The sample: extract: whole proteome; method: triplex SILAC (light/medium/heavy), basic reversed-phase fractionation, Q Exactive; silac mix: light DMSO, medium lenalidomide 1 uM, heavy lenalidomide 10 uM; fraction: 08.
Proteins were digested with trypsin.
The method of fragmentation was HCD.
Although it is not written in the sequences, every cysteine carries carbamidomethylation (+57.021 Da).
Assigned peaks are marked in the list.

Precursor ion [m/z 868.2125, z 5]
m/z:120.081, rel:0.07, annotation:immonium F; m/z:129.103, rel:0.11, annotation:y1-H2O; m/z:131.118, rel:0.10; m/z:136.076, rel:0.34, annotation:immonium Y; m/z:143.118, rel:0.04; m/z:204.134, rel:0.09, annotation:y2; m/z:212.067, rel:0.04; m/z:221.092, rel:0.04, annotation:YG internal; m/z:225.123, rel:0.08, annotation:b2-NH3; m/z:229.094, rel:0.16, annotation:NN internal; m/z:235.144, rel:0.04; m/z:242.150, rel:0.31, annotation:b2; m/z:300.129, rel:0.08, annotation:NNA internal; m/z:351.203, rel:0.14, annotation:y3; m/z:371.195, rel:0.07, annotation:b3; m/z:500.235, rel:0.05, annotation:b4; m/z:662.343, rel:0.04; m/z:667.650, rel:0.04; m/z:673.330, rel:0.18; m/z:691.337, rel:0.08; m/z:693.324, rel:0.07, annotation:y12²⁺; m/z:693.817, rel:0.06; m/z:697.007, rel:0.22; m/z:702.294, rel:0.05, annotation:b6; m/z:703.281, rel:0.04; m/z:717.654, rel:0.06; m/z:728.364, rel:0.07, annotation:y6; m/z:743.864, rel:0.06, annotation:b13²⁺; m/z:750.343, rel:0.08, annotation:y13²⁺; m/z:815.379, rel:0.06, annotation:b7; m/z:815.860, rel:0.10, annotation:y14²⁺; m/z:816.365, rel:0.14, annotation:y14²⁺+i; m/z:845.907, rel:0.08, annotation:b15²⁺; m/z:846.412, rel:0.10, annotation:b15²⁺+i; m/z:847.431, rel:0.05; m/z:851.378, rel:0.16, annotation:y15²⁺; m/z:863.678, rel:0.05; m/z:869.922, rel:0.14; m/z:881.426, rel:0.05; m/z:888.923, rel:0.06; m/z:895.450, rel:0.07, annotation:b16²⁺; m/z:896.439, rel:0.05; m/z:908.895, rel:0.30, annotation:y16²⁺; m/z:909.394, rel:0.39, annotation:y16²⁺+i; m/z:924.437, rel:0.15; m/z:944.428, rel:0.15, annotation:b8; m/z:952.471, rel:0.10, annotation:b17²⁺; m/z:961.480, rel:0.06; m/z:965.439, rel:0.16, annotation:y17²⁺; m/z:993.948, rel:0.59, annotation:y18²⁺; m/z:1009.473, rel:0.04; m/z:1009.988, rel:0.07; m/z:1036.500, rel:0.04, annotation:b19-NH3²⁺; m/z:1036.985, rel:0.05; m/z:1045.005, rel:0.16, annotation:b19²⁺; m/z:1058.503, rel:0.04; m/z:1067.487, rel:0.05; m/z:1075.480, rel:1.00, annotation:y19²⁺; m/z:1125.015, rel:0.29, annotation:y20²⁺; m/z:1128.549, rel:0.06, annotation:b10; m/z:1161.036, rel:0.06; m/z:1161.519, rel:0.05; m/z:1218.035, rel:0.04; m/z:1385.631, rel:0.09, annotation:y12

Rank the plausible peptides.
LQEESDLELAKETFGVNNAVYGIDAMNPSSRDDFTEFGK
Confidence: 99%
Other possibilities: n/a